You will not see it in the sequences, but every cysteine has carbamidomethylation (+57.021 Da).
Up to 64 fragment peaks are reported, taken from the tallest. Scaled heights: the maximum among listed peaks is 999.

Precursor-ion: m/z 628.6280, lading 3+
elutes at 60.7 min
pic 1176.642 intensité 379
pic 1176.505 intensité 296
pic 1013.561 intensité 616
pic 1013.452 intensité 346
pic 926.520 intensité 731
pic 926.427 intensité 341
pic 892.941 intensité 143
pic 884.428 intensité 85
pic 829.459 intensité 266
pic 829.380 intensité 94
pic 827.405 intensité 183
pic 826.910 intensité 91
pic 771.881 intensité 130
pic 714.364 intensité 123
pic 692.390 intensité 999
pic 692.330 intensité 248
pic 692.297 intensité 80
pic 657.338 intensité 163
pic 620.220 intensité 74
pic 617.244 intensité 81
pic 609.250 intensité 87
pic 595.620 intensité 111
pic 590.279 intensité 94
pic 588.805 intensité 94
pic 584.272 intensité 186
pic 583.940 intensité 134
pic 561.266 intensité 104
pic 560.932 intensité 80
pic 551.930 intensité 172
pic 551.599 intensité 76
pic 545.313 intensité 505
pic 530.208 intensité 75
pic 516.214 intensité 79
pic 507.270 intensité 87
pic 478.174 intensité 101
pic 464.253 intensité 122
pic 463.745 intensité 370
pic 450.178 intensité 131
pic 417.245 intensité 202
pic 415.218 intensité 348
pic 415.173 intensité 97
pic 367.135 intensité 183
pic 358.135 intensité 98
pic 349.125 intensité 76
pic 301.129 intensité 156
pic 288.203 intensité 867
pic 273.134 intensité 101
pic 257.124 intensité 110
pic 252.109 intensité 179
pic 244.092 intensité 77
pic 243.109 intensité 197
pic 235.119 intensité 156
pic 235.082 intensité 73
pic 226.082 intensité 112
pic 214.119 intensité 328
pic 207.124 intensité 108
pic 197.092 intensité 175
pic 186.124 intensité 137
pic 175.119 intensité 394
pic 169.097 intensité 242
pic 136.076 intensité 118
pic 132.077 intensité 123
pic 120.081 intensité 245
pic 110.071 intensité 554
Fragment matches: y1 175.119 | y2 288.203 | y3 417.245 | y6 2+ 415.218 | y7 2+ 463.745 | b2 214.119 | b2-NH3 197.092 | a2 186.124 | NQD internal 358.135 | DNH internal 367.135 | NHY internal 415.173 | immonium H 110.071 | immonium F 120.081 | immonium Y 136.076
Possible identities:
1. VNQDNHYSPHFQEIR (good, 90%)
Modifications: none
Chemical formula: C82H118N26O26
Calculated monoisotopic mass: 1882.8711 Da
Explained intensity: 30%
Organism: Homo sapiens
Observed mass: 1882.862 Da

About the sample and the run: In terms of species, the sample is from Homo sapiens. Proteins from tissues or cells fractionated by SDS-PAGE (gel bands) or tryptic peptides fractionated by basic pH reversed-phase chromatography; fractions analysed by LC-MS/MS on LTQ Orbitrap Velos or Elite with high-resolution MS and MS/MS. Sample details: clinical group: histologically normal; time: adult; material: adrenal gland; extract: SDS-PAGE gel protein fractionation; method: gel fractionation, LTQ Orbitrap Elite; fraction: 11. Fragmentation method: HCD.